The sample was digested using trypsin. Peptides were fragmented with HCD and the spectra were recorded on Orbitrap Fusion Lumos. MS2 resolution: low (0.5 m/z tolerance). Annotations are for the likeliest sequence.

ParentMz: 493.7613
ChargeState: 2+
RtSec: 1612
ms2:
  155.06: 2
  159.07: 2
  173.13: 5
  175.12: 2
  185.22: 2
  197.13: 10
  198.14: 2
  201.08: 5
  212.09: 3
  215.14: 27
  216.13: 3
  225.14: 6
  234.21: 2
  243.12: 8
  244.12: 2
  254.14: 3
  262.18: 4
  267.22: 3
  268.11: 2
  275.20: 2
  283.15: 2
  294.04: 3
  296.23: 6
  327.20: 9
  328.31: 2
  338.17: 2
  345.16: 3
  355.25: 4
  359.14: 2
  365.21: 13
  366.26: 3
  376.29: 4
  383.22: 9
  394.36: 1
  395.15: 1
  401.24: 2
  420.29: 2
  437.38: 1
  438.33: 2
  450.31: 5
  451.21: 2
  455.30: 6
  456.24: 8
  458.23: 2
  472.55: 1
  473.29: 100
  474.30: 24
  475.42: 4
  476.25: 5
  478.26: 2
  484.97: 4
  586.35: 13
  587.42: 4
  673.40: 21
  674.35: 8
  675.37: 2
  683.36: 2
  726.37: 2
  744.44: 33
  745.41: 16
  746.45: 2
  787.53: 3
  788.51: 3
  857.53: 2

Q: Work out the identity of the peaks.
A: y2 at 262.18, y3 at 376.29, y4 at 473.29, y5 at 586.35, y6 at 673.40, y7 at 744.44, y8 at 857.53, b2 at 243.12, b4 at 401.24, y4-H2O at 455.30, y4-NH3 at 456.24, y7-H2O at 726.37, b2-H2O at 225.14, b3-H2O at 296.23, b4-H2O at 383.22, a2 at 215.14, y4 M+1 at 474.30, y5 M+1 at 587.42, y6 M+1 at 674.35, y7 M+1 at 745.41

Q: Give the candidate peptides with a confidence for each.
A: ELASIPNDK
Chance of being right: 0.99

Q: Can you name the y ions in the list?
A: y2, y3, y4, y5, y6, y7 and y8.

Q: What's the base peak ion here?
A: m/z 473.29 represents y4, namely the last 4 residues (PNDK), charge 1+.

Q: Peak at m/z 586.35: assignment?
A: m/z 586.35 is due to y5, that is, the last 5 residues (IPNDK), charge 1+.